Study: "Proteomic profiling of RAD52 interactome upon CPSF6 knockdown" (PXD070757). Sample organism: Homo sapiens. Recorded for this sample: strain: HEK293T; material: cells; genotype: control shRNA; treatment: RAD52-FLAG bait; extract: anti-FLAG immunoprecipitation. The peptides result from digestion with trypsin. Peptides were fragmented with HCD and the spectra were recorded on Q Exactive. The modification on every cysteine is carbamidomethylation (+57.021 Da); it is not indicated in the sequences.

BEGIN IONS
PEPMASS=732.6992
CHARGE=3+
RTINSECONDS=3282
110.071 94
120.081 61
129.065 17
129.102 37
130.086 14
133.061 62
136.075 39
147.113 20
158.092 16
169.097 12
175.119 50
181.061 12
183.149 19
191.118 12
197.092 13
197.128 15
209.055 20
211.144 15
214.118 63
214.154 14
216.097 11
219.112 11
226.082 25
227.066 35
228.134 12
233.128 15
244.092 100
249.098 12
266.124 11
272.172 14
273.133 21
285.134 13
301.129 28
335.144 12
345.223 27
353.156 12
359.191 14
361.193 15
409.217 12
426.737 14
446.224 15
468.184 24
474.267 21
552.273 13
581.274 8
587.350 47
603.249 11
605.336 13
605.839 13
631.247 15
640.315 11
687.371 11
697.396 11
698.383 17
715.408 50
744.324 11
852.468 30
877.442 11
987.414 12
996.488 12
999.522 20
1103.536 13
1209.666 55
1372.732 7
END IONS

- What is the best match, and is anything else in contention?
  {"DQIDSQHYPIFHQLEAVR": 0.99}

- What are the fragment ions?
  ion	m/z
y1+	175.119
y3+	345.223
y4+	474.267
y5+	587.350
y6+	715.408
y7+	852.468
y7++	426.737
y10+	1209.666
y10++	605.336
y11+	1372.732
b2+	244.092
b8+	987.414
y1-NH3+	158.092
y6-H2O+	697.396
y6-NH3+	698.383
b2-H2O+	226.082
b2-NH3+	227.066
a2+	216.097
int. PI-CO	183.149
int. PI	211.144
int. QH	266.124
int. HY-CO	273.133
int. FH	285.134
int. HY	301.129
int. SQH-H2O	335.144
int. SQH	353.156
int. DSQH	468.184
H immonium	110.071
F immonium	120.081
Y immonium	136.075
y10++ M+1	605.839